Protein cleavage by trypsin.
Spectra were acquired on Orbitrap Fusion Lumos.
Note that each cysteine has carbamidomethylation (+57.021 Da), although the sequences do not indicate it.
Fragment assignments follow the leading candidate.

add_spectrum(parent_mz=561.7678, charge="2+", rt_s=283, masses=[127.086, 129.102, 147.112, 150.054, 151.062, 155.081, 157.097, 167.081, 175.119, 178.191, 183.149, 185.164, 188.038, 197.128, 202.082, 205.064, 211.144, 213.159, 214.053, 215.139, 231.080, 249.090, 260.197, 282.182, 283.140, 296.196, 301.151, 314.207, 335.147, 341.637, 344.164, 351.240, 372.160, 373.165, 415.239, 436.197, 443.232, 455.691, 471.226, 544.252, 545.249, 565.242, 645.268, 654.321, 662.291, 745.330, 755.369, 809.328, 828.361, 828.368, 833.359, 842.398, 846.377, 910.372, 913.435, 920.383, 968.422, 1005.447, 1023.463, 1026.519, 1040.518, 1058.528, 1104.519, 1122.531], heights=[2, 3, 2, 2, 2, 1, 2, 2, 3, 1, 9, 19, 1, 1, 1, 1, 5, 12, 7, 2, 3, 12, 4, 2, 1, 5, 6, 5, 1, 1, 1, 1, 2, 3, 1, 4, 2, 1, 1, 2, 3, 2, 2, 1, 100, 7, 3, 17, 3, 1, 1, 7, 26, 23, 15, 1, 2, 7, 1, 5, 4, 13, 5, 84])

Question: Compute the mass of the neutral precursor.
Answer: 1121.521 Da, i.e. (m/z − 1.00728) × 2.

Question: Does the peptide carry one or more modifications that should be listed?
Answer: Reportable modification: yes; oxidation on M4.

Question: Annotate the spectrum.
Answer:
* 175.119 = y1
* 335.147 = y2
* 436.197 = y3
* 565.242 = y4
* 662.291 = y5
* 809.328 = y6
* 910.372 = y7
* 455.691 = y7²⁺
* 1023.463 = y8
* 213.159 = b2
* 314.207 = b3
* 645.268 = y5-NH3
* 745.330 = y6-CH4SO
* 846.377 = y7-CH4SO
* 1005.447 = y8-H2O
* 296.196 = b3-H2O
* 443.232 = b4-H2O
* 185.164 = a2
* 1122.531 = parent
* 197.128 = int. LT-H2O
* 215.139 = int. LT
* 231.080 = int. TM[+15.9949]-H2O
* 249.090 = int. TM[+15.9949]

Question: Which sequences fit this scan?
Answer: VLTM[+15.9949]PETCR
Posterior probability: 0.99